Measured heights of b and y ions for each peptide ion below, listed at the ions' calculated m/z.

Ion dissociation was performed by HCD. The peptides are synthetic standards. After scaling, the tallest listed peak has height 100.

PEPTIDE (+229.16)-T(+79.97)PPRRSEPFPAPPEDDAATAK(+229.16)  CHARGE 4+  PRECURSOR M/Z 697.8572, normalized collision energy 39
274.684	3	y3++
376.276	89	y1
378.527	4	b7+++
410.878	3	b8+++
411.184	38	b1
447.313	100	y2
459.250	1	b5++
459.901	13	b9+++
492.252	12	b10+++
515.931	19	b11+++
548.282	5	b12+++
548.361	88	y3
567.287	5	b7++
573.796	4	y9++
619.398	45	y4
622.322	21	y10++
623.647	3	b14+++
661.989	6	b15+++
676.679	1	y17+++
689.348	21	b9++
700.331	26	b16+++
706.367	2	y12++
724.010	3	b17+++
737.874	4	b10++
773.392	21	b11++
805.462	7	y6
920.489	6	y7
934.966	2	b14++
1049.531	4	y8
1146.584	7	y9

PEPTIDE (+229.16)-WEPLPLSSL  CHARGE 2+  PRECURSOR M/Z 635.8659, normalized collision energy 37
132.102	12	y1
219.134	19	y2
306.166	3	y3
416.250	13	b1
419.250	2	y4
516.303	7	y5
545.292	58	b2
642.345	28	b3
755.429	100	b4
852.482	3	b5
965.566	7	b6
1052.598	2	b7

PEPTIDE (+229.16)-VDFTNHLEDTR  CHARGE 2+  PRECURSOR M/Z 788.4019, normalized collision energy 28
175.119	4	y1
276.167	100	y2
329.239	12	b1
391.194	4	y3
444.266	27	b2
472.245	4	b6++
591.334	4	b3
650.822	4	b9++
806.425	8	b5
943.484	8	b6
1132.538	12	y9
1247.565	8	y10
1300.637	35	b9

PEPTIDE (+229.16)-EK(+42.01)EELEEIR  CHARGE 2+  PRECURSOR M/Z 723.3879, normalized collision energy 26
175.119	39	y1
288.203	100	y2
359.213	15	b1
394.205	3	b4++
394.711	2	y6++
417.246	18	y3
450.747	2	b5++
515.269	3	b6++
529.318	6	b2
546.288	2	y4
658.361	10	b3
659.372	20	y5
787.404	18	b4
788.415	26	y6
900.488	8	b5
917.457	2	y7
1029.530	10	b6
1158.573	16	b7

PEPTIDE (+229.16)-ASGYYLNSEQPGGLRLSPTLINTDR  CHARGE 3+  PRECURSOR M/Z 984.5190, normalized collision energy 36
175.119	100	y1
290.146	5	y2
301.207	30	b1
388.239	15	b2
391.194	5	y3
445.261	16	b3
505.237	7	y4
608.324	37	b4
618.321	6	y5
699.907	3	y12++
731.405	6	y6
756.928	3	y14++
771.387	56	b5
805.455	17	y15++
832.452	4	y7
869.484	37	y16++
884.472	42	b6
911.968	11	b15++
929.505	22	y8
934.005	5	y17++
968.510	8	b16++
977.521	10	y18++
998.514	28	b7
1012.026	10	b17++
1016.537	22	y9
1034.543	16	y19++
1085.547	12	b8
1091.085	15	y20++
1111.076	13	b19++
1129.621	21	y10
1167.618	16	b20++
1172.616	18	y21++
1214.589	34	b9
1224.160	5	b21++
1254.148	5	y22++
1281.182	5	b22++
1282.659	15	y23++
1326.175	23	y24++
1342.648	20	b10
1389.219	36	b24++

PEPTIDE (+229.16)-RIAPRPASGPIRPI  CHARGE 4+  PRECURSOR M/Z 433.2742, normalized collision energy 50
132.102	2	y1
193.639	62	b1++
229.155	100	y2
250.181	15	b2++
275.187	8	b5+++
285.700	72	b3++
298.200	11	y5++
307.538	5	b6+++
331.217	7	b7+++
334.226	18	b4++
360.228	16	b8+++
379.235	54	b9+++
385.256	59	y3
386.271	36	b1
411.586	7	b10+++
412.277	15	b5++
448.942	2	y13+++
449.280	2	b11+++
460.803	5	b6++
496.322	7	b7++
498.340	49	y4
499.355	16	b2
532.322	2	y10++
539.838	25	b8++
568.349	44	b9++
570.393	11	b3
580.849	3	y11++
595.393	20	y5
616.367	7	y12++
616.875	7	b10++
652.414	16	y6
667.445	13	b4
673.417	3	b11++
739.446	15	y7
810.483	8	y8
907.536	13	y9

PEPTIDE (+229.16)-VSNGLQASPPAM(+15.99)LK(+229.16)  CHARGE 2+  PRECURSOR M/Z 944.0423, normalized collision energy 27
329.239	45	b1
376.276	46	y1
416.271	14	b2
489.360	17	y2
530.314	15	b3
587.335	11	b4
636.395	7	y3
700.419	35	b5
707.432	2	y4
779.927	3	y13++
804.485	8	y5
828.478	35	b6
899.515	48	b7
901.538	100	y6
986.547	99	b8
988.570	27	y7
1059.607	16	y8
1083.600	1	b9
1187.666	7	y9
1300.750	1	y10
1357.771	3	y11
1398.725	2	b12
1511.809	3	b13
1558.846	5	y13

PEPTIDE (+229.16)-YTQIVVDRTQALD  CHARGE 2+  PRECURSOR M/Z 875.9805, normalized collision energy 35
393.234	77	b1
494.281	35	b2
602.848	17	b8++
622.340	76	b3
703.373	100	y6
717.401	28	b10++
735.424	66	b4
752.920	71	b11++
809.462	66	b12++
834.492	64	b5
917.469	24	y8
933.561	23	b6
1016.537	42	y9
1048.588	38	b7
1129.621	13	y10
1257.680	17	y11
1358.727	61	y12

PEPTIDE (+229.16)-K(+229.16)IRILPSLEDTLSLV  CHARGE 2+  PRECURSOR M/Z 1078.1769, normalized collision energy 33
231.170	4	y2
318.202	1	y3
587.428	5	b1
633.937	2	b7++
690.479	2	b8++
700.512	3	b2
755.000	11	b9++
812.514	100	b10++
863.037	52	b11++
919.579	46	b12++
963.095	65	b13++
1019.637	22	b14++
1073.573	2	y10
1082.781	8	b5
1379.950	2	b8
1508.993	2	b9
1624.020	2	b10

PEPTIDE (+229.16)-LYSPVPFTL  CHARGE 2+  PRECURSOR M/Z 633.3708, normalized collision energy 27
132.102	2	y1
233.150	17	y2
343.254	2	b1
380.218	2	y3
477.271	36	y4
506.318	3	b2
593.350	7	b3
789.471	100	b5
1033.592	10	b7

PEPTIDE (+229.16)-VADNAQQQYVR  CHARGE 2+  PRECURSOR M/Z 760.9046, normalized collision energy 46
175.119	94	y1
274.187	14	y2
329.239	65	b1
400.276	33	b2
437.251	14	y3
515.303	96	b3
565.309	9	y4
629.346	100	b4
693.368	9	y5
700.383	55	b5
821.426	5	y6
828.441	34	b6
892.464	8	y7
956.500	12	b7
1006.506	37	y8
1084.558	3	b8
1121.533	6	y9
1192.571	9	y10